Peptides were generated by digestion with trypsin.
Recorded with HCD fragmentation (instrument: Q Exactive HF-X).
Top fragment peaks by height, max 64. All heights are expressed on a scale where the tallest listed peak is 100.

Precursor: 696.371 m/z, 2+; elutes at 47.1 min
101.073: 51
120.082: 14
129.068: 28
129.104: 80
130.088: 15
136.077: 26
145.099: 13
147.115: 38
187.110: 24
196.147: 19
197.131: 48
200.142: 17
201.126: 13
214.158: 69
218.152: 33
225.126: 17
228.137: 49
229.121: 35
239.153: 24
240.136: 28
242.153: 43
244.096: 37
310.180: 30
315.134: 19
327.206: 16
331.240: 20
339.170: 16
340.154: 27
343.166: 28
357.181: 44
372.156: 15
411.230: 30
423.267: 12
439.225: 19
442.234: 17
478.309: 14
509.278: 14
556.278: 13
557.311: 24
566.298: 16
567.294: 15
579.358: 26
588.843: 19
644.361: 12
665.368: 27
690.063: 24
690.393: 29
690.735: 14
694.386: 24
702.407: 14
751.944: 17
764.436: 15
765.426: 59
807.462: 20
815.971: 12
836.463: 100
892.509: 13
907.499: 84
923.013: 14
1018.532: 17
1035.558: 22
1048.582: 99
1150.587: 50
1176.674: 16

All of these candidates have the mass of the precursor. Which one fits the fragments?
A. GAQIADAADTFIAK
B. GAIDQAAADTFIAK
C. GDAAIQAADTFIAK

(B)
b and y ions matched: 10 for A, 15 for B and 11 for C.

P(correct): 99%
Peaks accounted for: 101.073 a2 | 120.082 immonium F | 129.068 b2 | 129.104 y1-H2O | 130.088 y1-NH3 | 147.115 y1 | 200.142 y2-H2O | 201.126 y2-NH3 | 214.158 a3 | 218.152 y2 | 229.121 internal ID | 242.153 b3 | 244.096 internal DQ | 315.134 internal DQA | 331.240 y3 | 339.170 b4-H2O | 357.181 b4 | 478.309 y4 | 509.278 y10-H2O++ | 556.278 b6 | 579.358 y5 | 694.386 y6 | 765.426 y7 | 836.463 y8 | 907.499 y9 | 1018.532 y10-NH3 | 1035.558 y10 | 1150.587 y11